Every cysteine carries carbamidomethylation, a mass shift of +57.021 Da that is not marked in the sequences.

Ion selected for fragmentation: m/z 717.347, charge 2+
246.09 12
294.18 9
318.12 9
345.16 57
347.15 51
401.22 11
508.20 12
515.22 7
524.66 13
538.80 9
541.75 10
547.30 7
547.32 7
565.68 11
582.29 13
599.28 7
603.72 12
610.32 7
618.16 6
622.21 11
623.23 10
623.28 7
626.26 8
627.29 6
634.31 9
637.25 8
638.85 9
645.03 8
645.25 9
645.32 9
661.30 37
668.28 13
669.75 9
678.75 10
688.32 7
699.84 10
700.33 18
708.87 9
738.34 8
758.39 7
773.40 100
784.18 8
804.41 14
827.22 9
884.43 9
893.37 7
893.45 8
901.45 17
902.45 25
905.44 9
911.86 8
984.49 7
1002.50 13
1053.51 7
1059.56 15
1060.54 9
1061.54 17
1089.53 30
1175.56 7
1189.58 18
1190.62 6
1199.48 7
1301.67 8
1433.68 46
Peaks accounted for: 547.30 (y4); 773.40 (y6); 901.45 (y7); 1002.50 (y8); 1089.53 (y9); 246.09 (b2); 345.16 (b3); 661.30 (b6); 318.12 (y2-NH3); 884.43 (y7-NH3); 984.49 (y8-H2O); 515.22 (b5-H2O); 1433.68 (precursor)
Match: NMVSTQPELVCR (0.99)
Modified residues: only the fixed ones; Theoretical neutral mass: 1432.6803 Da; Intensity explained: 39%; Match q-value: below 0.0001; Measured neutral mass: 1432.679 Da; Residues the ladder does not order: N1-M2, P7-E8, L9-R12

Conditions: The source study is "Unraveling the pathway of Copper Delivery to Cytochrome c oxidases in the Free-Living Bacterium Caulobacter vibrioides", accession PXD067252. Sampled organism(s): Caulobacter vibrioides NA1000. Sample conditions: strain: NA1000; material: whole cells. Digestion: trypsin. Instrument used: timsTOF Pro.